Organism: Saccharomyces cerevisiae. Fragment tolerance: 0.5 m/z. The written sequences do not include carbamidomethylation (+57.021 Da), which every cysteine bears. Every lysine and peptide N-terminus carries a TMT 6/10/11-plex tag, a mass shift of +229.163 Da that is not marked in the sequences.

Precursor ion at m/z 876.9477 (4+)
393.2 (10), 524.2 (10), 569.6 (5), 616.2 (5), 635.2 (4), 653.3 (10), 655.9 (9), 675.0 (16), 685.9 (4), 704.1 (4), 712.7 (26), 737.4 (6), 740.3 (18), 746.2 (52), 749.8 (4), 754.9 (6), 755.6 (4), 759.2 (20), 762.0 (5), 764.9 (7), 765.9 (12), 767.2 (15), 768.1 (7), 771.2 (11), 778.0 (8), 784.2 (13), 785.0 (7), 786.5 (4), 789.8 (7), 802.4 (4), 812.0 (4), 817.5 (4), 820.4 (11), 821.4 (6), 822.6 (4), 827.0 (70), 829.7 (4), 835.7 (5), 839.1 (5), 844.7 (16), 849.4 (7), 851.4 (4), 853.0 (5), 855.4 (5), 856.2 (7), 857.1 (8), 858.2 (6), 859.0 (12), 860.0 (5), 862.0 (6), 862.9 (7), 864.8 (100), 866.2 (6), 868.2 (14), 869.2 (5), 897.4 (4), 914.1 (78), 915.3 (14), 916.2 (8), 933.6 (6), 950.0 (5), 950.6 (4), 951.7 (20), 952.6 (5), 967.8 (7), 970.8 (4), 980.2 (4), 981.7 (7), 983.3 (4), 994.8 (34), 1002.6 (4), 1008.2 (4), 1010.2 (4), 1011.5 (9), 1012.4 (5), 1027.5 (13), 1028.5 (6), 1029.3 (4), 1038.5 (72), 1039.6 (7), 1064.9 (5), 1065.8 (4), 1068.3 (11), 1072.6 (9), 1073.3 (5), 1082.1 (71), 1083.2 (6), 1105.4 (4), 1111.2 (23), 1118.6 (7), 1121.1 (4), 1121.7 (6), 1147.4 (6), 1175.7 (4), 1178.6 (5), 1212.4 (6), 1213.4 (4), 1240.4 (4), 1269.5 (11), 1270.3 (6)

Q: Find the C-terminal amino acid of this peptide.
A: Arginine, i.e. R.

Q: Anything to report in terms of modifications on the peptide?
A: Yes. To be listed: oxidation on M8.

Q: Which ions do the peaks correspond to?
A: 393.2 y3, 524.2 y4, 653.3 y5, 767.2 y6, 914.1 y7, 1027.5 y8, 1212.4 y10, 1269.5 y11, 771.2 y14 2+, 820.4 y15 2+, 765.9 b9 2+, 655.9 b13 3+, 1011.5 b14 2+, 1068.3 b15 2+, 712.7 b15 3+, 746.2 b16 3+, 784.2 b18 3+, 827.0 b19 3+, 864.8 b20 3+, 951.7 b22 3+, 994.8 b23 3+, 1082.1 b25 3+, 1038.5 b24 3+ or b5-H2O, 768.1 y6 13C, 915.3 y7 13C, 1028.5 y8 13C, 1213.4 y10 13C, 1270.3 y11 13C

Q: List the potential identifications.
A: KLRAEPDM(ox)DTSFVGLTGGQIFNEMMSR
Posterior probability: 98%
Lower-ranked matches: none close

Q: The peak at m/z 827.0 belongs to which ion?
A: Ion: b19 3+. m/z: 827.0. Corresponds to the first 19 residues (KLRAEPDMDTSFVGLTGGQ), charge 3+.

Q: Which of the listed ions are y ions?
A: y3, y4, y5, y6, y7, y8, y10, y11, y14 and y15.

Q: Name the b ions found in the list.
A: b9, b13, b14, b15, b16, b18, b19, b20, b22, b23 and b25.

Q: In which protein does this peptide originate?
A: Acetolactate synthase catalytic subunit, mitochondrial (ILV2, P07342), residues 78 to 104.